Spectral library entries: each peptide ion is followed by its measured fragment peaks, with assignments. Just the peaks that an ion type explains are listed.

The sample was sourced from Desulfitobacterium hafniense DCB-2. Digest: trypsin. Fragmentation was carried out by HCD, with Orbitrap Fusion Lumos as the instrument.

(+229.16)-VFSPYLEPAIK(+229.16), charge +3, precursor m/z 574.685
- 102.0557 : 64 [imm(E)]
- 120.0817 : 55 [imm(F)]
- 136.0766 : 59 [imm(Y)]
- 141.1032 : 220 [int(PA-CO)]
- 169.0983 : 325 [int(PA)]
- 230.1718 : 430 [whole tag]
- 233.1302 : 48 [int(PY-CO)]
- 243.1358 : 50 [int(LE)]
- 261.1255 : 44 [int(PY)]
- 282.1835 : 35 [int(PAI)]
- 301.2460 : 167 [a1]
- 329.2305 : 105 [y4^2+]
- 329.2413 : 209 [b1]
- 348.1582 : 27 [int(SPY)]
- 376.2787 : 868 [y1]
- 448.3167 : 32 [a2]
- 476.3109 : 294 [b2]
- 489.3638 : 661 [y2]
- 535.3486 : 107 [a3]
- 545.3326 : 331 [b3-H2O]
- 560.4014 : 571 [y3]
- 563.3434 : 938 [b3]
- 639.4454 : 26 [y4-H2O]
- 642.3863 : 32 [b4-H2O]
- 657.4548 : 1000 [y4]
- 660.3976 : 32 [b4]
- 768.4873 : 76 [y5-H2O]
- 786.4984 : 81 [y5]
- 795.4664 : 369 [a5]
- 823.4615 : 969 [b5]
- 908.5499 : 110 [a6]
- 936.5464 : 193 [b6]
- 1037.5938 : 60 [a7]
- 1065.5890 : 98 [b7]
How sure: near certain